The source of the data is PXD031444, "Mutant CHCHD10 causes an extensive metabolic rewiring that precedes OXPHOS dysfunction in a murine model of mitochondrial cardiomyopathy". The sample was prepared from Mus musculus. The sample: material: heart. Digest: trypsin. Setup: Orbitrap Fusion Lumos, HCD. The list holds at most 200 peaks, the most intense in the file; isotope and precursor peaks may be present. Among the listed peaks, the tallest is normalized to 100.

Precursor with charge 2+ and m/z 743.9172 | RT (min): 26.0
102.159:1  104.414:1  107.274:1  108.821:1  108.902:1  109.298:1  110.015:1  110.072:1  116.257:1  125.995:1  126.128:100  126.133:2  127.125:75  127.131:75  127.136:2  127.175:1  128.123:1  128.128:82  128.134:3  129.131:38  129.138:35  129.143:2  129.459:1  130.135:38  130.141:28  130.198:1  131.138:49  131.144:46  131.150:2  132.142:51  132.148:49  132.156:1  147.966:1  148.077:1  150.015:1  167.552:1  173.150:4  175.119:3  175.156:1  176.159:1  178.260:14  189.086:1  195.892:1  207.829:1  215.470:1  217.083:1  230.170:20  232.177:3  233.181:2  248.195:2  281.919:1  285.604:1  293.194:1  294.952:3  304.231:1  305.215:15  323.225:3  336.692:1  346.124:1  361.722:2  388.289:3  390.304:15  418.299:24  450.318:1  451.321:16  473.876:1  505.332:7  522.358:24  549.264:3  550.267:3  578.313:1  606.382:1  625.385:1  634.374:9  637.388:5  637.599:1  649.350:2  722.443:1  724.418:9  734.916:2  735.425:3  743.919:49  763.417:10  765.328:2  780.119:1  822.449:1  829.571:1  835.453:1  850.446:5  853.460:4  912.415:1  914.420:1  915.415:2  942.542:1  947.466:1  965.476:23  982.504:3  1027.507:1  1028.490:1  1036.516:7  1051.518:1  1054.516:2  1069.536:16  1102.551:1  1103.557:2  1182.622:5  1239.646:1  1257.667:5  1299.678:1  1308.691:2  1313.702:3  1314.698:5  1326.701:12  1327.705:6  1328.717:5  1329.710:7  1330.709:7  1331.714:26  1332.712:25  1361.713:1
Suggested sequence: [TMTpro]-ISEQ[Deamidated]SDAK[TMTpro]
ID confidence: confident
Molecular formula: C51[13C]14H109N11[15N]4O23
Monoisotopic mass: 1485.8172 Da
Protein: ATP synthase F(1) complex subunit alpha, mitochondrial (Atp5f1a, Q03265)
Location: 532-539
Taxon: Mus musculus
Peak identities:
126.13  tag reporter
126.13  tag reporter
127.13  tag reporter
127.13  tag reporter
127.14  tag reporter
128.12  tag reporter
128.13  tag reporter
128.13  tag reporter
129.13  tag reporter
129.14  tag reporter
129.14  tag reporter
130.14  tag reporter
130.14  tag reporter
131.14  tag reporter
131.14  tag reporter
131.15  tag reporter
132.14  tag reporter
132.15  tag reporter
189.09  int SE-CO
217.08  int SE
305.22  cleaved tag
346.12  int SEQ[Deamidated]
390.30  a1
418.30  b1
451.32  y1
505.33  b2
522.36  y2
606.38  a3
634.37  b3
637.39  y3
724.42  y4
734.92  prec-H2O++
735.43  a4
743.92  prec++
763.42  b4
822.45  a5
835.45  y5-H2O
850.45  b5
853.46  y5
947.47  b6-H2O
965.48  b6
982.50  y6
1036.52  b7
1051.52  y7-H2O
1069.54  y7